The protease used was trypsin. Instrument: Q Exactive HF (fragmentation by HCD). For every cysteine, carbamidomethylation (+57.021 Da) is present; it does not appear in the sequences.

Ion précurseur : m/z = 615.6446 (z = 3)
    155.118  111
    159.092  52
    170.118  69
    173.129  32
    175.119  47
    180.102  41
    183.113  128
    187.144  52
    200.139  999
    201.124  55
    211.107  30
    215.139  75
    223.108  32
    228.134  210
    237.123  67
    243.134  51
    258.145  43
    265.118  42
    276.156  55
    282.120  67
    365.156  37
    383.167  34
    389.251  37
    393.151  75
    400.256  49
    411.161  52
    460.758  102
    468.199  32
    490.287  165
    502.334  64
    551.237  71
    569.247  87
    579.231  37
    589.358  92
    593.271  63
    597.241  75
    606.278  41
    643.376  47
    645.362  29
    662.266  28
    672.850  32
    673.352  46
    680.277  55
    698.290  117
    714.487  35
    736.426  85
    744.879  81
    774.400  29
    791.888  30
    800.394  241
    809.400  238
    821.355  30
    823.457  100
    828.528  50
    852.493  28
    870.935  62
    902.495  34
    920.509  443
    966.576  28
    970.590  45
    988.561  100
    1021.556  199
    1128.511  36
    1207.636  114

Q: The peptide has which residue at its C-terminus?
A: Lysine, symbol K.

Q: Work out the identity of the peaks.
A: 276.156 = y2 +EK, 490.287 = y3 +K(hib), 589.358 = y4 +V, 736.426 = y5 +F, 823.457 = y6 +S, 920.509 = y7 +P, 460.758 = y7^2, 1021.556 = y8 +T, 1207.636 = y9 +W, 672.850 = y10^2 +H, 744.879 = y12^2 +GS, 809.400 = y13^2 +E, 228.134 = b2 +NI, 258.145 = y2-18, 902.495 = y7-18, 800.394 = y13-18^2, 211.107 = b2-17, 200.139 = a2, 215.139 = IE-28 internal, 243.134 = IE internal, 282.120 = GSH internal, 411.161 = EGSH internal, 468.199 = GSHW internal, 645.362 = PSFVK(hib) internal, 774.400 = PSFVK(hib)E internal, 159.092 = Imm-W, 673.352 = y10^2 isotope

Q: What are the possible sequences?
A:
- NIEGSHWTPSFVK(hib)EK - 90%

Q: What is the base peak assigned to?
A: What appears at m/z 200.139 is a2, namely the first 2 residues (NI), charge 1+, minus CO.

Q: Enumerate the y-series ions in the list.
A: y2, y3, y4, y5, y6, y7, y8, y9, y10, y12 and y13.

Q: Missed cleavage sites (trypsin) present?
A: No.

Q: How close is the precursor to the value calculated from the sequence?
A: The theoretical value, m/z 615.6441, yields a relative error of +0.8 ppm.